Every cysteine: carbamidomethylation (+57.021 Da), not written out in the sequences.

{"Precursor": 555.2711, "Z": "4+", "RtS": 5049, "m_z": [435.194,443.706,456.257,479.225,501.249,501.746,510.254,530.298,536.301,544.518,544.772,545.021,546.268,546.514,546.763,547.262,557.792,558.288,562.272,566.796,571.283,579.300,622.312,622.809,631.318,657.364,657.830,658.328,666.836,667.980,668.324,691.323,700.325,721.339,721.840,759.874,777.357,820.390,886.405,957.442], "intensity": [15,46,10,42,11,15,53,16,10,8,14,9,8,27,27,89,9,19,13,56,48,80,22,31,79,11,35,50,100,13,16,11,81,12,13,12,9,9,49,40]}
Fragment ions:
ion	m/z
y4	456.257
y5 +D	571.283
y6 +E	700.325
y7 +W	886.405
y7++	443.706
y8 +A	957.442
y8++	479.225
y13++	721.339
y15++ +PT	820.390
y15+++	547.262
b4	579.300
b9++	510.254
b10++ +I	566.796
b11++ +E	631.318
b12++ +A	666.836
b13++ +W	759.874
b18+++	691.323
y7-NH3++	435.194
b4-NH3	562.272
b9-H2O++	501.249
b9-NH3++	501.746
b10-H2O++	557.792
b10-NH3++	558.288
b11-H2O++	622.312
b11-NH3++	622.809
b12-H2O++	657.830
b12-NH3++	658.328
y13++ isotope	721.840
Potential peptides:
  [+43.0058]-RIEHPTAGNIEAWEDTHAK [65%]

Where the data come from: organism=Mus musculus. The digesting enzyme was trypsin. Tandem mass spectra were obtained on LTQ Orbitrap Elite by means of CID fragmentation.